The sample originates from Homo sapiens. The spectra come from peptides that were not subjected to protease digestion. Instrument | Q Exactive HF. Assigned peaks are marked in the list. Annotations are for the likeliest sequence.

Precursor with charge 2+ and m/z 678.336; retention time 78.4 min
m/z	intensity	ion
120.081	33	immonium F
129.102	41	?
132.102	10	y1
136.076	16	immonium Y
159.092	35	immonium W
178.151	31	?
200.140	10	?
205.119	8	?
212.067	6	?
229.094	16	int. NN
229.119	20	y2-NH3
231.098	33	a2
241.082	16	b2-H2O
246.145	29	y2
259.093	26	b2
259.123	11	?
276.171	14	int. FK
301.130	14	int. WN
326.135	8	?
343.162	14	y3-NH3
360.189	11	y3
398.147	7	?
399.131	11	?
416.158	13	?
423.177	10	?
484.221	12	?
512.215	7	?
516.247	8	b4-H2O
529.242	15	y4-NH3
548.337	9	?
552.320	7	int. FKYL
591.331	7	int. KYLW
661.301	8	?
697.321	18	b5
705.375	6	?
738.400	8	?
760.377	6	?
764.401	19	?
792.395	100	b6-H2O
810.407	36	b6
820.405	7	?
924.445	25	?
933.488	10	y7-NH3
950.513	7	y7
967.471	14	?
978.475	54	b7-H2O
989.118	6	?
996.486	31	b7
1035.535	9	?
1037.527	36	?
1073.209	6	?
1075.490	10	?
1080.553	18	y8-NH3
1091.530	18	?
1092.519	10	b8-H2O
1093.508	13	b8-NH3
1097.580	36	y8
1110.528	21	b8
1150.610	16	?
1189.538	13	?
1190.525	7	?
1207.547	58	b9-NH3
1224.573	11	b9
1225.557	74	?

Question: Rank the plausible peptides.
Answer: EEFKYLWNNI (prob. 99%)

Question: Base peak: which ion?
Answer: What appears at m/z 792.395 is b6-H2O, namely the first 6 residues (EEFKYL), charge 1+ after loss of water.

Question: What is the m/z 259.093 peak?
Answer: m/z 259.093 is identified as b2, representing the first 2 residues (EE), charge 1+.

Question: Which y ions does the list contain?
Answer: y1, y2, y3, y7 and y8.